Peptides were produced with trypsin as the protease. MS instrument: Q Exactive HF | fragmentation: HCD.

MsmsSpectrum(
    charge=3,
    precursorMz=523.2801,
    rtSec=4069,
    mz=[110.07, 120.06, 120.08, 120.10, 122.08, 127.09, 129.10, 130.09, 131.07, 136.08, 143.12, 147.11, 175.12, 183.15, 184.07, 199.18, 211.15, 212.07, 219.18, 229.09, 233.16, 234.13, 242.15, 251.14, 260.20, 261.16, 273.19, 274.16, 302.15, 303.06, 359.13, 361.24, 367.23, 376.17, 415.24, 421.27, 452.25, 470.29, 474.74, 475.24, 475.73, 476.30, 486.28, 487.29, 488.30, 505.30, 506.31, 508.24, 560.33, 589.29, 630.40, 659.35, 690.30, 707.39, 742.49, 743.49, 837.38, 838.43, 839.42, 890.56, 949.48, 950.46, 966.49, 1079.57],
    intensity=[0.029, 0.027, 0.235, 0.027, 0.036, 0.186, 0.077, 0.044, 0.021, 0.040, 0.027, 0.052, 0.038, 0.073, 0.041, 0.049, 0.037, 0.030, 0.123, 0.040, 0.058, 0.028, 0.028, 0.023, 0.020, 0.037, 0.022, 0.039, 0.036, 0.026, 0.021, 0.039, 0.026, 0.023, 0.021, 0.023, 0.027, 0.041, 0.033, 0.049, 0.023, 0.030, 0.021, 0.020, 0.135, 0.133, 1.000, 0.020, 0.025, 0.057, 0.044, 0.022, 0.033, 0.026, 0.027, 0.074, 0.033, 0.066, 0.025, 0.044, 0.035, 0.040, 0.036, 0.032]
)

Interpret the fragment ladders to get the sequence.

The precursor sits at m/z 523.2801 with charge 3+, so the neutral mass is 1566.818 Da.

y ladder, starting at 19.018 for water plus a proton, read from the C-terminus:
y1 147.11: +128.09 = K
y2 260.20: +113.09 = L/I
y4 560.33: +300.13 = maybe H + Y, or N + W; order not shown
y5 707.39: +147.06 = F
y6 838.43: +131.04 = M
y7 966.49: +128.06 = Q
y8 1079.57: +113.08 = L/I
From the last y ion to the intact peptide (MH+): 488.26 = a gap of unknown composition

b ions, from the N-terminus, starting at a proton (1.007):
b2 229.09: +228.08 = maybe M + P, or N + N; order not shown
b3 376.17: +147.08 = F

b 376.17 plus y 1079.57 differs from the neutral mass plus two protons by 113.09 = L/I

Together the steps give [gap 228.08]FLLQMF[gap 300.13]LK, with each open stretch written as its mass. Mass does not tell L from I, so L stands for either.

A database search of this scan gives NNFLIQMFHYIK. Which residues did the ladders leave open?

Gap 228.08 -> NN (228.086)
Gap 300.13 -> HY (300.122)
The peptide's calculated mass is 1566.802 Da.

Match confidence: 99%
Assigned peaks:
| m/z | ion |
|---|---|
| 110.07 | H immonium |
| 120.08 | F immonium |
| 129.10 | y1-H2O |
| 130.09 | y1-NH3 |
| 136.08 | Y immonium |
| 147.11 | y1 |
| 212.07 | b2-NH3 |
| 229.09 | b2 |
| 260.20 | y2 |
| 359.13 | b3-NH3 |
| 376.17 | b3 |
| 475.24 | y7-NH3(2+) |
| 486.28 | int LIQM |
| 560.33 | y4 |
| 707.39 | y5 |
| 838.43 | y6 |
| 949.48 | y7-NH3 |
| 966.49 | y7 |
| 1079.57 | y8 |